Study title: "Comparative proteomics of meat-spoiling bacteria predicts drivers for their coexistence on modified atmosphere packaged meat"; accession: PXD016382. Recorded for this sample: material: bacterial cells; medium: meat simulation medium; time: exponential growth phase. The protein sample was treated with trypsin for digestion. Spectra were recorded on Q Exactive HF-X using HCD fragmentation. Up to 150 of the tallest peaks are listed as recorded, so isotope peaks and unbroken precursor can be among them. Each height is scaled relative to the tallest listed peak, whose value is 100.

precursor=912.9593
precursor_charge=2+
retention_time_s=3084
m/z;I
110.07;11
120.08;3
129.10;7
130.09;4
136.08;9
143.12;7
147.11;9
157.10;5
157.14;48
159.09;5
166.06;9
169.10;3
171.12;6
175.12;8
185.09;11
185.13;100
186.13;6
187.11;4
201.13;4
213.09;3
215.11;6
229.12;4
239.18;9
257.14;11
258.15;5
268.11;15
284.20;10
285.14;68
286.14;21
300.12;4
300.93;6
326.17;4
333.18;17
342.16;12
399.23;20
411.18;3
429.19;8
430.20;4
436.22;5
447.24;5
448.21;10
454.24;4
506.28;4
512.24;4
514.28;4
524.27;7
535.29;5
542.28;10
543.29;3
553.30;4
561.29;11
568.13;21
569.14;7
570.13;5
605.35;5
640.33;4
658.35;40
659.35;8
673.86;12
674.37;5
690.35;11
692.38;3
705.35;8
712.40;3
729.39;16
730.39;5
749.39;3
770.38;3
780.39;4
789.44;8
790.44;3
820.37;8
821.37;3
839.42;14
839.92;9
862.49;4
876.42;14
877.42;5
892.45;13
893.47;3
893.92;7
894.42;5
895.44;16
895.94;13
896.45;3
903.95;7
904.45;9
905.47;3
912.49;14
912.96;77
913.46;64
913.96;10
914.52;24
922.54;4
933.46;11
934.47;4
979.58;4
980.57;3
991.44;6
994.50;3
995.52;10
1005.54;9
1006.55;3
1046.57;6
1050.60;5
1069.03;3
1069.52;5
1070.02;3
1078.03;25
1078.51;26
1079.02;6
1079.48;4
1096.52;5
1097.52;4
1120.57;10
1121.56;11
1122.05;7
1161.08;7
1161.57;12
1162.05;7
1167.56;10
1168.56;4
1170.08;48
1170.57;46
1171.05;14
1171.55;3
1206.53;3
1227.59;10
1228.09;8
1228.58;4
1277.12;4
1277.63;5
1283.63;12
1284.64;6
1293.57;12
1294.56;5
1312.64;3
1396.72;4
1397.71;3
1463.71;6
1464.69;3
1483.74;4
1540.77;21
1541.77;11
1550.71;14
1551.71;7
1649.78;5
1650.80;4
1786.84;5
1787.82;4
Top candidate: FHGSLYDIYAPIDGEK
Probability: 99%
Modified residues: none
Calculated mass: 1823.8730 Da
Mass error: +17.0 ppm
Share of listed intensity explained: 35%
Protein match: protein acetyllysine N-acetyltransferase (C122C_0767, A0A9Q3SZ70)
Location: 119-134
Neutral mass: 1823.904 Da
Matched peaks:
imm(H) 110.07
imm(F) 120.08
y1-H2O 129.10
y1-NH3 130.09
imm(Y) 136.08
y1 147.11
a2 257.14
y2-H2O 258.15
b2 285.14
int IDG 286.14
int PID 326.17
y3 333.18
b3 342.16
b4-H2O 411.18
b4 429.19
y4 448.21
int PIDGE 512.24
a5 514.28
b5-H2O 524.27
b5 542.28
y6-H2O 640.33
y6 658.35
y6 M+1 659.35
y12-NH3^2 690.35
b6 705.35
y7 729.39
y7 M+1 730.39
b7 820.37
b7 M+1 821.37
y15^2 839.42
y15^2 M+1 839.92
y8 892.45
precursor-H2O^2 903.95
precursor-H2O^2 M+1 904.45
a8 905.47
b8 933.46
b8 M+1 934.47
y9 1005.54
b9-H2O 1078.51
b9 1096.52
b9 M+1 1097.52
y10 1120.57
y10 M+1 1121.56
b10 1167.56
b10 M+1 1168.56
y11 1283.63
y11 M+1 1284.64
y12 1396.72
y12 M+1 1397.71
y13 1483.74
y14 1540.77
y14 M+1 1541.77